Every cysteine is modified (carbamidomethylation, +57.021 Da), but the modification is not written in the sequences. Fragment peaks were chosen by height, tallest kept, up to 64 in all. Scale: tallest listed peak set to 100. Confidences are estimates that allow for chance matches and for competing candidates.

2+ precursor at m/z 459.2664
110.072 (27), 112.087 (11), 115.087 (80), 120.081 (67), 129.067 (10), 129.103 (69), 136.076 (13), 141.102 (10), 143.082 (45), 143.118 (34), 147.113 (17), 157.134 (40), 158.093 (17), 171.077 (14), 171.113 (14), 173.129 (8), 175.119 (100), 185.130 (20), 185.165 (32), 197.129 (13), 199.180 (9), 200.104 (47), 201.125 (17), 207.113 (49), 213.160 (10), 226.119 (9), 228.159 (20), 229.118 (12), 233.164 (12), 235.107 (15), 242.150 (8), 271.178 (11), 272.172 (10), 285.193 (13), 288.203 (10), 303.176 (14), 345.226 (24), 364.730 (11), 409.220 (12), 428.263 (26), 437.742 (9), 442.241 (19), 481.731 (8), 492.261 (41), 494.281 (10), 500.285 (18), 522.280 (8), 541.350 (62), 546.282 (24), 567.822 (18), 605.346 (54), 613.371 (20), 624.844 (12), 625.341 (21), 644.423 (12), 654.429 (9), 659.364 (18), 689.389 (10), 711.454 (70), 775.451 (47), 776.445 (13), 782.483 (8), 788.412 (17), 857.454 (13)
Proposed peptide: AAGLLM(ox)GLR
Certainty: 0.99
Mods: oxidation on M6; Calculated mass: 916.5164 Da; Precursor mass error: +2.0 ppm; Explained intensity: 44%; Bond coverage: 7 of 8; Source protein: Neuropeptide W (NPW, Q8N729); Residues: 48-56; Precursor neutral mass: 916.518 Da
Fragment ions:
112.087 → imm(R-NH3)
115.087 → a2
143.082 → b2
158.093 → y1-NH3
175.119 → y1
200.104 → b3
242.150 → internal-AGL
271.178 → y2-NH3
288.203 → y2
303.176 → y5 2+
345.226 → y3
428.263 → y4-CH4SO
492.261 → y4
541.350 → y5-CH4SO
605.346 → y5
654.429 → y6-CH4SO
711.454 → y7-CH4SO
775.451 → y7

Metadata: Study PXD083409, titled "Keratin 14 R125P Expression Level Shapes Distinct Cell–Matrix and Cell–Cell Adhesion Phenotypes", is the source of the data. The material is from Homo sapiens. The sample: material: integrin adhesion complexes from keratinocytes; time: 72 h culture; extract: DTBP-crosslinked integrin adhesion complex isolation, in-gel trypsin digestion. The protein sample was treated with trypsin for digestion. Instrument | Q Exactive HF.